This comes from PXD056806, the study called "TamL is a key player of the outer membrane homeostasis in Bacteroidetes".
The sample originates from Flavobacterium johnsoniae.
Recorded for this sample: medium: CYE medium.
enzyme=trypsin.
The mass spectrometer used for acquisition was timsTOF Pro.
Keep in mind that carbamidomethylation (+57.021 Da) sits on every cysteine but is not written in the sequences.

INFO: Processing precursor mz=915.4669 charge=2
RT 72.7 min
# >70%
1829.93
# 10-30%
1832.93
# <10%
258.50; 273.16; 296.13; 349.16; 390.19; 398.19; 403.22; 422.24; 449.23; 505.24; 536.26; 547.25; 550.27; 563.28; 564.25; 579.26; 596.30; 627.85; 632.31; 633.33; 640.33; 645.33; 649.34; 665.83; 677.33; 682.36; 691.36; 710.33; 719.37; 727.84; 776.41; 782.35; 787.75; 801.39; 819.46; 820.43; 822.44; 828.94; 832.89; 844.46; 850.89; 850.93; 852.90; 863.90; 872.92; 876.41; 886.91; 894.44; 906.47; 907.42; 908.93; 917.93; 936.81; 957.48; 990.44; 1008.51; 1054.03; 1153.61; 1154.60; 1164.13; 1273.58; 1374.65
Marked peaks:
mz,ion
719.37,y7
820.43,y8
957.48,y9
1153.61,y11
691.36,y13(2+)
776.41,y15(2+)
449.23,b4
677.33,b6
645.33,y6-NH3
682.36,y13-H2O(2+)
649.34,a6
906.47,parent-H2O(2+)
1829.93,parent
Top candidate: FMGIEVPVHTGAEMLAK
Estimated confidence: 0.90
Formula: C82H132N20O23S2
Calculated mass: 1828.9216 Da
Source protein: KDO2-lipid IV(A) lauroyltransferase (SAMN05444388_11431, A0A1M5UKN0)
Residues: 205-221